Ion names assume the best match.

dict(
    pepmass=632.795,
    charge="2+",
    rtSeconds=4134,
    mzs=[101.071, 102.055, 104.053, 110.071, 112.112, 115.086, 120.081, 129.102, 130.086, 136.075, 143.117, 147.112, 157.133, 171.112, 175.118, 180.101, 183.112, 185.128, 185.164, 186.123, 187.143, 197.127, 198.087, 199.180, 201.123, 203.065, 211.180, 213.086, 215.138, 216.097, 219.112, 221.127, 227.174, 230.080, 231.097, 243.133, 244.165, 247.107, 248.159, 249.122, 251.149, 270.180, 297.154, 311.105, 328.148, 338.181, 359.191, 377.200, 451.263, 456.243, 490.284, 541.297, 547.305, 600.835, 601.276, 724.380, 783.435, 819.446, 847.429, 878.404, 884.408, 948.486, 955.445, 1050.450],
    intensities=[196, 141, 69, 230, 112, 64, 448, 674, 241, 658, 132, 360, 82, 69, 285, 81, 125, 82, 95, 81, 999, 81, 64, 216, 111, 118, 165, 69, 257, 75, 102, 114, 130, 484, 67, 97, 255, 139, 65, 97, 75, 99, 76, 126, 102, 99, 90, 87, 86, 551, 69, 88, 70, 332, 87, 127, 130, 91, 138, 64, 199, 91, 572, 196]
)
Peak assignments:
147.112,y1
359.191,y3
456.243,y4
878.404,y8
1050.450,y10
215.138,b2
129.102,y1-H2O
130.086,y1-NH3
197.127,b2-H2O
187.143,a2
244.165,a3
104.053,immonium M
120.081,immonium F
Top hit: TLGDSGFMPPDK [0.90]
PTMs: none; Chemical formula: C55H85N13O19S; Bonds covered: 5 of 11; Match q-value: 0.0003; Organism: Sparus aurata; Observed mass: 1263.575 Da
Further peaks fit a co-eluting peptide: YM(ox)AC(cam)C(cam)LLYR [z=2] - y1 175.118, b2 311.105, y2 338.181, y3 451.263, y5 724.380, y6 884.408, y7 955.445

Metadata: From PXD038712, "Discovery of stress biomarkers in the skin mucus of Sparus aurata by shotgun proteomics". The analysed material came from Sparus aurata. The sample: material: skin mucus; treatment: hypoxia. Protease: trypsin. Note that the instrument was Q Exactive.